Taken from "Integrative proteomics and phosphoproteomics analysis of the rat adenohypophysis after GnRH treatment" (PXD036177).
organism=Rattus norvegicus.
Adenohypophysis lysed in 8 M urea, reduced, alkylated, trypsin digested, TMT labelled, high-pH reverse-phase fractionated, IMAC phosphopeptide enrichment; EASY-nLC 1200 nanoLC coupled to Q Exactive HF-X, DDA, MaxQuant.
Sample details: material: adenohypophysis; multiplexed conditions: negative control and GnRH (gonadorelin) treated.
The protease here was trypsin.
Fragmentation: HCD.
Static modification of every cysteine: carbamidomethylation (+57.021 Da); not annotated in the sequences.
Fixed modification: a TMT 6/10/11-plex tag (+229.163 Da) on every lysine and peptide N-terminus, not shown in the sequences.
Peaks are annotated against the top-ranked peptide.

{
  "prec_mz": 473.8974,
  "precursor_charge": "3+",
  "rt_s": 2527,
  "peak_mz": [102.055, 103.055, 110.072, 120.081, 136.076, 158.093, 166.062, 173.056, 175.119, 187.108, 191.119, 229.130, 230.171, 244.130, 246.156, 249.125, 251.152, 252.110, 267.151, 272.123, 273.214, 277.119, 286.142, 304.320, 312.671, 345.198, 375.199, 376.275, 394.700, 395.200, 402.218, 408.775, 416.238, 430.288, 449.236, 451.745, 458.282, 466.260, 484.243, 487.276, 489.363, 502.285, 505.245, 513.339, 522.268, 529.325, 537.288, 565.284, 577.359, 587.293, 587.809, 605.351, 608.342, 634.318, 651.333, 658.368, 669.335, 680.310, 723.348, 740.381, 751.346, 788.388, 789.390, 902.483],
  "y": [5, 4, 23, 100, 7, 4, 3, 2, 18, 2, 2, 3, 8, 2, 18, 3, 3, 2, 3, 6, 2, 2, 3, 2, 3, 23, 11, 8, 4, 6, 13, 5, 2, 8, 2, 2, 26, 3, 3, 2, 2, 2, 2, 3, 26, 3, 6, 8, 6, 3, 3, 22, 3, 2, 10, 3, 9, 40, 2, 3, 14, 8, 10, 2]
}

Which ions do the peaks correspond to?
175.119 y1 | 246.156 y2 | 375.199 y3 | 522.268 y4 | 669.335 y5 | 402.218 b2 | 565.284 b3 | 680.310 b4 | 751.346 b5 | 158.093 y1-NH3 | 229.130 y2-NH3 | 505.245 y4-NH3 | 723.348 y6-NH3 | 537.288 a3 | 249.125 int FE-CO | 277.119 int FE | 102.055 imm(E) | 120.081 imm(F) | 136.076 imm(Y) | 230.171 intact tag

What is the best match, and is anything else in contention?
GDYDAFFEAR [very high]

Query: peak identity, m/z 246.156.
The peak at m/z 246.156 is y2: the last 2 residues (AR), charge 1+.

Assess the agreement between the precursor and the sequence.
Theoretical m/z 473.8963; mass error +2.4 ppm.